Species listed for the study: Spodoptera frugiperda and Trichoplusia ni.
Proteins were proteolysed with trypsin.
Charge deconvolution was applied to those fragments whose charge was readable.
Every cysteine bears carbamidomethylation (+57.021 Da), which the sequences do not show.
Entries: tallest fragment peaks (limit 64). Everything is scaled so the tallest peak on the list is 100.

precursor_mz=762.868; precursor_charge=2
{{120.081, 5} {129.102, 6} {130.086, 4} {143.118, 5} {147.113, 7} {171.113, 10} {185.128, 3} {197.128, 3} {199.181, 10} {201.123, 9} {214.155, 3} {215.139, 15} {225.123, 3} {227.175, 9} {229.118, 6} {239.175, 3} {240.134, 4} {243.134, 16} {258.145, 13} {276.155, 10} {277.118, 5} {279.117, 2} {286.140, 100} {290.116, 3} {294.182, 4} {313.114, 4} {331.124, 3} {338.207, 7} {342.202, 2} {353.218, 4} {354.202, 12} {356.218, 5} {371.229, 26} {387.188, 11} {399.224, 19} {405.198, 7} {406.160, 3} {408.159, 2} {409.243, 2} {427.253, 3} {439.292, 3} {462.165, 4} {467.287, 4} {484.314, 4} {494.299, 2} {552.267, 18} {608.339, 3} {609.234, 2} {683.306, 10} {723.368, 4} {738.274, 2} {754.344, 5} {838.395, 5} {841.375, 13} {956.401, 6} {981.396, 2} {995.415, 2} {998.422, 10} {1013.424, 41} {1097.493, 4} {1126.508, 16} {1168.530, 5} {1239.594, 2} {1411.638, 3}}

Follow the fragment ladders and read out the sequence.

The precursor has m/z 762.868 and charge 2+, which gives a neutral mass of 1523.721 Da.

y-ion series, C-terminus onward, starting at 19.018 (water plus a proton):
y1 147.113: +128.095 = K
y2 276.155: +129.042 = E
y3 405.198: +129.043 = E
y4 552.267: +147.069 = F
y5 683.306: +131.039 = M
y6 754.344: +71.038 = A
y7 841.375: +87.031 = S
y8 956.401: +115.026 = D
y9 1013.424: +57.023 = G
y10 1126.508: +113.084 = L/I
y11 1239.594: +113.086 = L/I
y13 1411.638: +172.044 = a gap (could be D + G, in either order)
Last y -> MH+ (whole peptide): 113.09 = L/I

The b-ion series, read from the N-terminus, with a start of 1.007 (one proton):
b2 171.113: +170.106 = a gap (could be A + V, or G + L/I, in either order)
b3 286.140: +115.027 = D
b4 399.224: +113.084 = L/I

The complement of y 1411.638 lies 57.01 from b 171.113: G

The peptide assignment is IGDLLGDSAMFEEK, for which the calculated mass is 1523.718 Da. Telling L from I takes more than these masses.

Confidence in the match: 99%
Fragment assignments: imm(F) at 120.081 | y1-H2O at 129.102 | y1-NH3 at 130.086 | a2 at 143.118 | y1 at 147.113 | b2 at 171.113 | int(LL-CO) at 199.181 | int(DL-CO) at 201.123 | int(LL) at 227.175 | int(DL) at 229.118 | a3 at 258.145 | y2 at 276.155 | int(FE) at 277.118 | int(MF) at 279.117 | b3 at 286.140 | int(SAM) at 290.116 | int(GDSA) at 331.124 | int(DLL) at 342.202 | a4 at 371.229 | y3-H2O at 387.188 | b4 at 399.224 | y3 at 405.198 | int(FEE) at 406.160 | int(MFE) at 408.159 | b5-H2O at 494.299 | y4 at 552.267 | y5 at 683.306 | y6 at 754.344 | y7 at 841.375 | y8 at 956.401 | y9-H2O at 995.415 | y9 at 1013.424 | y10 at 1126.508 | y11 at 1239.594 | y13 at 1411.638